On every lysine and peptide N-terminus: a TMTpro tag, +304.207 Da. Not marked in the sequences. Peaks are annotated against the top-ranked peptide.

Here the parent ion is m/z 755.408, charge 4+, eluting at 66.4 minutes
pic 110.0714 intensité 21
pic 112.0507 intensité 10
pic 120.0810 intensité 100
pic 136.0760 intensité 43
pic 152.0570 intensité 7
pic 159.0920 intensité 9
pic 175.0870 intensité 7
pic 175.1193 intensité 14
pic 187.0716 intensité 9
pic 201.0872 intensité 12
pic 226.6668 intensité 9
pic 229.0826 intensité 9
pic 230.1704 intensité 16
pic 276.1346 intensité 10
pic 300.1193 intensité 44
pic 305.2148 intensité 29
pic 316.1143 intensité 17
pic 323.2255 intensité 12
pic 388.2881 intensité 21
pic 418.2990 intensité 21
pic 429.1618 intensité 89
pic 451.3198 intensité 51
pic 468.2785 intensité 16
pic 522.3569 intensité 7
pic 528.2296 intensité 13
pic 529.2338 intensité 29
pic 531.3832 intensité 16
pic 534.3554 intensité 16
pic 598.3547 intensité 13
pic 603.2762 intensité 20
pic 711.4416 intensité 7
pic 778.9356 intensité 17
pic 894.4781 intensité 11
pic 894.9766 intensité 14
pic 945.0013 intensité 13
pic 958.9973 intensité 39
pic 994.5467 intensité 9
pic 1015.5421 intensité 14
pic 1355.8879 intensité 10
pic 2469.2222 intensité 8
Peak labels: y(1) +K 451.3198, y(2) +M(+15.99) 598.3547, y(3) +L 711.4416, b(12)++ 778.9356, b(15)++ +SSG 894.4781, b(16)++ +E 958.9973, b(17)++ +L 1015.5421, y(2)-CH4SO 534.3554, Imm-F 120.0810, cleaved tag 305.2148, b(15)++ isotope 894.9766
Candidate peptides: {"GLEPERIIGATDSSGELMFLM(+15.99)K": 0.90}
Modifications: oxidation on M21
Theoretical neutral mass: 3017.6063 Da
Share of listed intensity explained: 37%
Protein match: Chromobox protein homolog 1 (CBX1, P83916)
Location: 116-137
Species: Homo sapiens
Observed mass: 3017.603 Da
Order not fixed by the main ion series: G1-D12, S13-G15, M18-F19

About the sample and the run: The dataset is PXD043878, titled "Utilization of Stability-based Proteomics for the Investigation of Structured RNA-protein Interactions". The biological source of the sample is Homo sapiens. Sample details: strain: LNCaP; material: nuclear lysate. The peptides come from proteins digested with trypsin. MS2 spectra: HCD, acquired on Orbitrap Exploris 480.